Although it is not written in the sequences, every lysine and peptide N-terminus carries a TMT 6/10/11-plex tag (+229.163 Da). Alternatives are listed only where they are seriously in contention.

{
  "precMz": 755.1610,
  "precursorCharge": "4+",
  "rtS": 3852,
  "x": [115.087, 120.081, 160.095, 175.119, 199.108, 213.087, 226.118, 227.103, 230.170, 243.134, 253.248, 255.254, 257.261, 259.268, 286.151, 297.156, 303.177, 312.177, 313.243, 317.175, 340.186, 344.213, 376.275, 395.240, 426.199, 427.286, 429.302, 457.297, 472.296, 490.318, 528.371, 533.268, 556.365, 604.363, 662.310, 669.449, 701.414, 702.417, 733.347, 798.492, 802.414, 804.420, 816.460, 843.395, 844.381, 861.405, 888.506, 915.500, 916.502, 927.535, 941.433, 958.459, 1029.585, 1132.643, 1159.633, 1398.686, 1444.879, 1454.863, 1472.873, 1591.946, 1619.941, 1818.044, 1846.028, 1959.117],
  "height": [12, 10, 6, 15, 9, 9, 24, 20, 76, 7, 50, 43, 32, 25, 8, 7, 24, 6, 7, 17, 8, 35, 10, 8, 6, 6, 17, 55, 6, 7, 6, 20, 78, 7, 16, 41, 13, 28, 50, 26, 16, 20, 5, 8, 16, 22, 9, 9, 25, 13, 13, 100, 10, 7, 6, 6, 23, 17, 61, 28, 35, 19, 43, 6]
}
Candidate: NIVIEETSKFPELTPQAETEQR
Est. probability: 99%
Next best: nothing close
Modifications: only the fixed ones
Chemical formula: C127[13C]8H219N31[15N]2O44
Intensity explained: 71%
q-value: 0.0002
Taxon: Pisum sativum
Precursor neutral mass: 3016.615 Da
Stretches of unproven order: T7-K9, P11-E12, T19-E20
Explained peaks:
m/z 175.119: y1
m/z 303.177: y2
m/z 533.268: y4
m/z 662.310: y5
m/z 733.347: y6
m/z 861.405: y7
m/z 958.459: y8
m/z 1398.686: y12
m/z 344.213: b1
m/z 457.297: b2
m/z 556.365: b3
m/z 669.449: b4
m/z 798.492: b5
m/z 927.535: b6
m/z 1472.873: b9
m/z 1619.941: b10
m/z 1846.028: b12
m/z 1959.117: b13
m/z 286.151: y2-NH3
m/z 843.395: y7-H2O
m/z 844.381: y7-NH3
m/z 941.433: y8-NH3
m/z 1454.863: b9-H2O
m/z 429.302: a2
m/z 528.371: a3
m/z 1444.879: a9
m/z 1591.946: a10
m/z 1818.044: a12
m/z 199.108: TP internal
m/z 226.118: PQ internal
m/z 227.103: PE internal
m/z 243.134: IE internal
m/z 297.156: PQA internal
m/z 340.186: PEL internal
m/z 426.199: PQAE internal
m/z 120.081: imm F
m/z 230.170: intact tag
Further peaks fit a co-eluting peptide: IESEGGLIETWNPNNK, charge 3, m/z 753.74; its peaks: y1 376.275, b2 472.296, y2 490.318, y3 604.363, y4 701.414, b6 802.414, b7 915.500

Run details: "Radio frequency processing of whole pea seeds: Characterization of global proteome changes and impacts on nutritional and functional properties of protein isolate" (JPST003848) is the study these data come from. Organism of origin: Lathyrus oleraceus subsp. oleraceus. Protease for the digest: trypsin. Note that the instrument was Q Exactive.